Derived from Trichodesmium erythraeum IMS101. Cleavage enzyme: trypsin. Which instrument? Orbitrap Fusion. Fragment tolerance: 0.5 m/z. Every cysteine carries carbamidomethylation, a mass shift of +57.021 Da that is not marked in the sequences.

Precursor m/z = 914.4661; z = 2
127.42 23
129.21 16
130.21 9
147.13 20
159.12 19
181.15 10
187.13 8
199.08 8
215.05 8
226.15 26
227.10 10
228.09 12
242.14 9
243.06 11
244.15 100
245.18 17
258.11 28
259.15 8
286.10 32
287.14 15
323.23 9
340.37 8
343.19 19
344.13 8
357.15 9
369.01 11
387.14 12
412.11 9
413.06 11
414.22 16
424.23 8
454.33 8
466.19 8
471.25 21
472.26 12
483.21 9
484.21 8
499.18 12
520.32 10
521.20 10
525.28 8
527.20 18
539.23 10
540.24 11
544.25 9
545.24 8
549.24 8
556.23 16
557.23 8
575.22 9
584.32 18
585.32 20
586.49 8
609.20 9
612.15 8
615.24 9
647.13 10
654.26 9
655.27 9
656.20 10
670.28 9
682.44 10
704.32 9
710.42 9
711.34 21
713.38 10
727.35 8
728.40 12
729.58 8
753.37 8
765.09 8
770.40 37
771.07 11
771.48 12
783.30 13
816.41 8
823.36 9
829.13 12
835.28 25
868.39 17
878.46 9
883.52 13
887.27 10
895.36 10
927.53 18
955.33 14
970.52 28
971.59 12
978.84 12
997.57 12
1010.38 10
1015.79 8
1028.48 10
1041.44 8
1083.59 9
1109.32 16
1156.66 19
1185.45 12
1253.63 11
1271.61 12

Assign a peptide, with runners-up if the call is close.
VWGSQNGESLGEINIPK (99%)

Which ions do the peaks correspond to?
y(1) 147.13, y(2) 244.15, y(3) 357.15, y(4) 471.25, y(5) 584.32, y(6) 713.38, y(7) 770.40, y(8) 883.52, y(9) 970.52, y(11) 1156.66, b(2) 286.10, b(3) 343.19, y(2)-H2O 226.15, y(4)-NH3 454.33, y(7)-NH3 753.37, y(12)-NH3 1253.63, b(4)-H2O 412.11, b(5)-H2O 540.24, b(6)-H2O 654.26, b(7)-H2O 711.34, b(10)-NH3 1041.44, a(2) 258.11, imm. W 159.12, y(9) M+1 971.59

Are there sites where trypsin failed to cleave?
The peptide contains none.

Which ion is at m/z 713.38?
That's y(6) at m/z 713.38, in other words the last 6 residues (EINIPK), charge 1+.

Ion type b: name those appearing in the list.
b2 and b3.